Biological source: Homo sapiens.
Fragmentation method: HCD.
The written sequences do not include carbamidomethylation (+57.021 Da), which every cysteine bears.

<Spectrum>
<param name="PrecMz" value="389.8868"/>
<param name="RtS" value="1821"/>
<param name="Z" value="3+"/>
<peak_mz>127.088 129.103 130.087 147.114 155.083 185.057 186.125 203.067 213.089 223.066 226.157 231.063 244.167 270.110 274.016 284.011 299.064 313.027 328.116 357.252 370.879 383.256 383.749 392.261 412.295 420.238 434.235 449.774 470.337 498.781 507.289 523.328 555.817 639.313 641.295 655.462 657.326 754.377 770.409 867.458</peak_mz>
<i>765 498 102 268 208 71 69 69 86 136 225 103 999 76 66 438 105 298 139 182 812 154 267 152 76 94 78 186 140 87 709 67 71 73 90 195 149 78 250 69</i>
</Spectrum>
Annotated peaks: 147.114 y1 +K; 244.167 y2 +P; 357.252 y3 +L; 470.337 y4 +I; 392.261 y7++ +QGK; 449.774 y8++ +D; 507.289 y9++ +D; 555.817 y10++ +P; 370.879 y10+++; 155.083 b2 +GP; 270.110 b3 +D; 129.103 y1-H2O; 130.087 y1-NH3; 226.157 y2-H2O; 383.749 y7-NH3++; 498.781 y9-NH3++; 127.088 a2; 186.125 internal-GK; 203.067 internal-DD-CO; 213.089 internal-PD; 231.063 internal-DD; 328.116 internal-PDD; 412.295 internal-GKIL; 641.295 internal-PDDQGK
Peptide matches: {"GPDDQGKILPK": 0.99}
Mods: none
Molecular formula: C51H86N14O17
Calculated mass: 1166.6295 Da
Mass error: +7.7 ppm
Protein: X antigen family member 3 (XAGE3, Q8WTP9)
Position in protein: 85-95
Protein's organism: Homo sapiens
Measured neutral mass: 1166.639 Da